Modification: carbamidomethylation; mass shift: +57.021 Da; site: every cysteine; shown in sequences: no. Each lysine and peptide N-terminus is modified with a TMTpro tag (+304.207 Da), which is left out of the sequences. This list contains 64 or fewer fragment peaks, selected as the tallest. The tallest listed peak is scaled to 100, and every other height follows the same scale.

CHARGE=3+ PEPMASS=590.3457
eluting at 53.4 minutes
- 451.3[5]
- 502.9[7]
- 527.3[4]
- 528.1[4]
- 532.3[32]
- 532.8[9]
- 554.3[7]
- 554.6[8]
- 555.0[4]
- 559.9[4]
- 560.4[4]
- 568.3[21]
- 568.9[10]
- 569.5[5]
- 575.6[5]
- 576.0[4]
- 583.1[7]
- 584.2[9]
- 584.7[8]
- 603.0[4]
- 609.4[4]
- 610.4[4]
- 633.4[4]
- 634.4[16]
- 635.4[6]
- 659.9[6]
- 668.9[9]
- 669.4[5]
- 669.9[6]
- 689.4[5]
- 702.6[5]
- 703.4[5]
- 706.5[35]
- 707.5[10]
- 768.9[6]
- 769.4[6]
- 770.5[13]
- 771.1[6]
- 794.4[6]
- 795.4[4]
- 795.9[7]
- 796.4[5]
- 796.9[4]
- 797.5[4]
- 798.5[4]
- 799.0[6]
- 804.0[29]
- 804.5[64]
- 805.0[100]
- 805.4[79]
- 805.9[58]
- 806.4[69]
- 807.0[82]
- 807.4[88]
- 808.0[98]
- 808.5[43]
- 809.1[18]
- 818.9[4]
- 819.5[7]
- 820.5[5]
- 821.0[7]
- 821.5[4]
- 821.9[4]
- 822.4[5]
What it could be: {"SLECLRPGTK": "90%"}
Monoisotopic mass: 1768.0162 Da
Precursor mass error: -0.5 ppm
Bond coverage: 4 of 9
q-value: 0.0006
Precursor neutral mass: 1768.015 Da
Annotation: 451.3 = y1; 532.3 = b6^2; 568.3 = y7^2; 584.7 = prec-H2O^3; 634.4 = b3; 635.4 = b3+i; 706.5 = y4; 707.5 = y4+i; 794.4 = b4; 795.4 = b4+i

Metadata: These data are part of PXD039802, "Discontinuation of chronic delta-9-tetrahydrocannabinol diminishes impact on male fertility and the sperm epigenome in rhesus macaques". Sample source (organism): Macaca mulatta. Experimental condition: run type: fraction series; material: seminal fluid; mixed conditions: pre-THC, moderate THC, heavy THC and post-discontinuation samples plus pooled reference. Digest: trypsin. These spectra were measured on Orbitrap Fusion. The fragment scans are low resolution (about ±0.5 m/z).